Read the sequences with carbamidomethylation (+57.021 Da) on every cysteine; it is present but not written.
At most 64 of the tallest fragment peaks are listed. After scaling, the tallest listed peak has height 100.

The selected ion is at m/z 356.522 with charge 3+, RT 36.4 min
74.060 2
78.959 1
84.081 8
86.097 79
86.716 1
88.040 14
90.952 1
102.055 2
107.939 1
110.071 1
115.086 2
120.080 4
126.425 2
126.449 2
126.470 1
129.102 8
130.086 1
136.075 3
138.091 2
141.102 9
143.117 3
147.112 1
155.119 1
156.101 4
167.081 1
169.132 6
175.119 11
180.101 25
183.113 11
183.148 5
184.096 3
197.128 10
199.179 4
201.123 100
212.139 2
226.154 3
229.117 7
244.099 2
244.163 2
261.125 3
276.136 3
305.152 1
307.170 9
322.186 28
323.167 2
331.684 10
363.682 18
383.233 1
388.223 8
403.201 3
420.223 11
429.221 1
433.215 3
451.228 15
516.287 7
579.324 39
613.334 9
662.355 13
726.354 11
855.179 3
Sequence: DLIM(ox)KEFR, confident
Modifications: oxidation on M4
Calculated monoisotopic mass: 1066.5481 Da
Matched intensity: 71%
Bond coverage: 6 of 7
Measured neutral mass: 1066.544 Da
Order taken from the database: D1-L2
Assignments:
74.060 2 ?
78.959 1 ?
84.081 8 Imm-K-NH3
86.097 79 Imm-L/I
86.716 1 ?
88.040 14 a1
90.952 1 ?
102.055 2 Imm-E
107.939 1 ?
110.071 1 ?
115.086 2 ?
120.080 4 Imm-F
126.425 2 ?
126.449 2 ?
126.470 1 ?
129.102 8 ?
130.086 1 ?
136.075 3 ?
138.091 2 ?
141.102 9 ?
143.117 3 ?
147.112 1 ?
155.119 1 ?
156.101 4 ?
167.081 1 ?
169.132 6 ?
175.119 11 y1
180.101 25 ?
183.113 11 ?
183.148 5 ?
184.096 3 ?
197.128 10 ?
199.179 4 ?
201.123 100 a2
212.139 2 ?
226.154 3 ?
229.117 7 b2
244.099 2 ?
244.163 2 ?
261.125 3 int(IM(ox))
276.136 3 int(M(ox)K)
305.152 1 ?
307.170 9 ?
322.186 28 y2
323.167 2 ?
331.684 10 y5-CH4SO(2+)
363.682 18 y5(2+)
383.233 1 ?
388.223 8 y6-CH4SO(2+)
403.201 3 ?
420.223 11 y6(2+)
429.221 1 ?
433.215 3 y3-H2O
451.228 15 y3
516.287 7 ?
579.324 39 y4
613.334 9 ?
662.355 13 y5-CH4SO
726.354 11 y5
855.179 3 ?

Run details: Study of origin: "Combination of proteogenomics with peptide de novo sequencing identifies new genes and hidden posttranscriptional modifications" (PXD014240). The sample comes from Sordaria macrospora. Digestion was done with trypsin.